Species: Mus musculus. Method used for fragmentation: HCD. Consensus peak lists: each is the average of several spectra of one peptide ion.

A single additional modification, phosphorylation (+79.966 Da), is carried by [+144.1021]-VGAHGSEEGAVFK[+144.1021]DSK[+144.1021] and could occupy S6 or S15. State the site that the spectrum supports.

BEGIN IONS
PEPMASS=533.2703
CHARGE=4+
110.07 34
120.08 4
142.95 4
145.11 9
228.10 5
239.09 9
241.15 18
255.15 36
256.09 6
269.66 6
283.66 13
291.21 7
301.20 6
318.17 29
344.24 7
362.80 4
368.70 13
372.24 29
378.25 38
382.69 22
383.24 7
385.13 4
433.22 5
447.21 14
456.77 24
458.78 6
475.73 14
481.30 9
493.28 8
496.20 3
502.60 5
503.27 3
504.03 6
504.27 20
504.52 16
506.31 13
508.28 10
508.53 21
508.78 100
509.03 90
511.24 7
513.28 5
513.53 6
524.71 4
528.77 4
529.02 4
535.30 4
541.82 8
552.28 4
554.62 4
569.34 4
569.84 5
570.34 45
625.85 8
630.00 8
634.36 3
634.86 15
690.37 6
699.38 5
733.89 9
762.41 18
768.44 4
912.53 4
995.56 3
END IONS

The modification must be on S6, not on S15, to fit y2 at 378.25, y5++ at 456.77 and y8++ at 570.34. The peptide is [+144.1021]-VGAHGS[+79.9663]EEGAVFK[+144.1021]DSK[+144.1021]; the site is S6.

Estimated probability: 99%
Peak assignments: H immonium at 110.07 | F immonium at 120.08 | cleaved tag at 145.11 | b4++ at 255.15 | b5++ at 283.66 | y1 at 291.21 | b2 at 301.20 | b6-H3PO4++ at 318.17 | a3 at 344.24 | b3 at 372.24 | y2 at 378.25 | b7-H3PO4++ at 382.69 | y4++ at 383.24 | b8-H3PO4++ at 447.21 | y5++ at 456.77 | b9-H3PO4++ at 475.73 | y3 at 493.28 | b8++ at 496.20 | y6++ at 506.31 | parent-H3PO4++++ at 508.78 | parent-H3PO4++++ M+1 at 509.03 | b10-H3PO4++ at 511.24 | b9++ at 524.71 | parent-H2O++++ at 528.77 | parent-NH3++++ at 529.02 | int. FK[+144.1021]D at 535.30 | y7++ at 541.82 | y8++ at 570.34 | y9-H2O++ at 625.85 | int. VFK[+144.1021]D at 634.36 | y9++ at 634.86 | y10-H2O++ at 690.37 | y10++ at 699.38 | y11-H3PO4++ at 733.89 | y12-H3PO4++ at 762.41 | y5 at 912.53